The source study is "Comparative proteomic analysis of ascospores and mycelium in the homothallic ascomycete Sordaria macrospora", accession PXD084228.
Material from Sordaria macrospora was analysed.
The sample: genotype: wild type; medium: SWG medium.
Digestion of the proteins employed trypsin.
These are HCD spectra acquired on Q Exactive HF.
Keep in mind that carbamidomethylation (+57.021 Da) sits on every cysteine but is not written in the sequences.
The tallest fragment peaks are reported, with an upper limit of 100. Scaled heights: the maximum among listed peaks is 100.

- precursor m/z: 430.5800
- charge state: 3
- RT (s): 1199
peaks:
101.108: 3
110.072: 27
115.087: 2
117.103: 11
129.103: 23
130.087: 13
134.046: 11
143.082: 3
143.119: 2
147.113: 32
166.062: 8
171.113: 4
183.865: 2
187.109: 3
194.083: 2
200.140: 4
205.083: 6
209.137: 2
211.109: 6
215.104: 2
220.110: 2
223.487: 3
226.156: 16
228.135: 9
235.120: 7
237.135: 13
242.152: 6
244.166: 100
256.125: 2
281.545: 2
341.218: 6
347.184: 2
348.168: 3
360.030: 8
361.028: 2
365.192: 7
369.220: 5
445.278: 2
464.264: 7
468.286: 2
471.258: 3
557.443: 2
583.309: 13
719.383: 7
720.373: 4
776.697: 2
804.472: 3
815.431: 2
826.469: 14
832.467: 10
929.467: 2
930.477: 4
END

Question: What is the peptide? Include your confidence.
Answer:
* VQVHPTGLVDPK (95%)

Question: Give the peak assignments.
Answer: 244.166 [y2] | 147.113 [y1] | 110.072 [H immonium] | 129.103 [y1-H2O] | 226.156 [y2-H2O] | 826.469 [y8] | 237.135 [internal VH] | 583.309 [internal PTGLVD] | 130.087 [y1-NH3] | 832.467 [b8] | 228.135 [b2] | 719.383 [b7] | 235.120 [internal HP] | 365.192 [internal QVH] | 464.264 [b4] | 211.109 [b2-NH3] | 171.113 [internal GL] | 200.140 [a2] | 101.108 [K immonium] | 187.109 [internal VD-CO] | 804.472 [a8] | 215.104 [internal VD] | 468.286 [internal PTGLV] | 143.119 [internal GL-CO]

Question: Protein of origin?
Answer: fumarate reductase (NADH) (SMACR_05782, A0A8S8ZKZ3), residues 245 to 256.

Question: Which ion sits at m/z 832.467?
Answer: The signal at m/z 832.467 corresponds to b8, namely the first 8 residues (VQVHPTGL), charge 1+.